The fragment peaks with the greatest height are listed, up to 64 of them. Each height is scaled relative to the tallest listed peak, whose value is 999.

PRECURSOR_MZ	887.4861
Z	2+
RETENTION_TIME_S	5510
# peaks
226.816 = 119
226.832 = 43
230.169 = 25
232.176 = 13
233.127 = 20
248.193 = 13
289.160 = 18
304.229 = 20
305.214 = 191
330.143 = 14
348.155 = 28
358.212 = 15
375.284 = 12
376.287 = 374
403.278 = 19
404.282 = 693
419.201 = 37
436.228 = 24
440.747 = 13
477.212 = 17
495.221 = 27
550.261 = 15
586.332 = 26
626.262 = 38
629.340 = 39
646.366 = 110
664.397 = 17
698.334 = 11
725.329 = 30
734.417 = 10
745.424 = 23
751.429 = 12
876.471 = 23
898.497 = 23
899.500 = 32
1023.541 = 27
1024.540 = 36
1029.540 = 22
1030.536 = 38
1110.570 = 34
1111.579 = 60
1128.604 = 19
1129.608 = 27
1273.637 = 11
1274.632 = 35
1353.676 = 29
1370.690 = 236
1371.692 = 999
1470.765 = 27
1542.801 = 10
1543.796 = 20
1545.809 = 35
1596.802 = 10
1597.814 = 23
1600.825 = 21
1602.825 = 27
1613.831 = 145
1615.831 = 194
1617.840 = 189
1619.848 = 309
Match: (tmtpro)-VPYSFMVPIFGGR, 65%; alternatively (tmtpro)-VPYSFMVPLFGGR, 30%
The I/L forms fit the peaks equally well.
Interpreted peaks for the first candidate:
| m/z | ion |
|---|---|
| 289.160 | y3 |
| 305.214 | tag ion |
| 330.143 | internal-PYS-H2O |
| 348.155 | internal-PYS |
| 358.212 | internal-PIF |
| 376.287 | a1 |
| 404.282 | b1 |
| 419.201 | y4-NH3 |
| 436.228 | y4 |
| 495.221 | internal-PYSF |
| 626.262 | internal-PYSFM |
| 629.340 | y6-NH3 |
| 646.366 | y6 |
| 664.397 | b3 |
| 725.329 | internal-PYSFMV |
| 751.429 | b4 |
| 876.471 | y8 |
| 898.497 | b5 |
| 1023.541 | y9 |
| 1029.540 | b6 |
| 1110.570 | y10 |
| 1128.604 | b7 |
| 1273.637 | y11 |
| 1370.690 | y12 |

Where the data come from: Protein cleavage by trypsin. The mass spectrometer was Orbitrap Fusion Lumos.